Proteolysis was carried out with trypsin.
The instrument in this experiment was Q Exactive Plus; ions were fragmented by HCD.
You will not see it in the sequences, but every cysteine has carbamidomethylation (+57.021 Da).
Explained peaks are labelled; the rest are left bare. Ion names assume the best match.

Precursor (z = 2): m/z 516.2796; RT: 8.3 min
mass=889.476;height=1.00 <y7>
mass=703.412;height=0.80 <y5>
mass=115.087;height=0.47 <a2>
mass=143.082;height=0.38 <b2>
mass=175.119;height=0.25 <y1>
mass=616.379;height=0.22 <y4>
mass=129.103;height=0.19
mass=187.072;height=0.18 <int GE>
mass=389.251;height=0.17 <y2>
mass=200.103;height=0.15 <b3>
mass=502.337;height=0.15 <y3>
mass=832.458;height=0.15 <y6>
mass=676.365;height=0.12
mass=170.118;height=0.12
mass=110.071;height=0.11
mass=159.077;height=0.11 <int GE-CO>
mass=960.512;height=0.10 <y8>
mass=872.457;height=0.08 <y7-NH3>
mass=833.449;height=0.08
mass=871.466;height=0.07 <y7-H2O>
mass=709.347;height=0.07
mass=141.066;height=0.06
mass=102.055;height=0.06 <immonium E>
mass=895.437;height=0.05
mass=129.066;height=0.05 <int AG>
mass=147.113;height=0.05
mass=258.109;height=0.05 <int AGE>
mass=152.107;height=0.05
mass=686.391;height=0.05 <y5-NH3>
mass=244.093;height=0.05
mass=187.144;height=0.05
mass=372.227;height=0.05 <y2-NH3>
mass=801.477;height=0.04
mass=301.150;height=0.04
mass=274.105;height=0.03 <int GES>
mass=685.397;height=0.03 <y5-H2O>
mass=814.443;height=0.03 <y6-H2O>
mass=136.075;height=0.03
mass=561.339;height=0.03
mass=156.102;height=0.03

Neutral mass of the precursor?
By the relation M = (m/z − 1.00728) × 2, M is 1030.545 Da.

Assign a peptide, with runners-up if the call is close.
AAGESNLK[hydroxyisobutyryl]R
Match confidence: fairly confident, 90%
Next best: none in contention

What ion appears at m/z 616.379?
Assignment for m/z 616.379: y4, i.e. the last 4 residues (NLKR), charge 1+.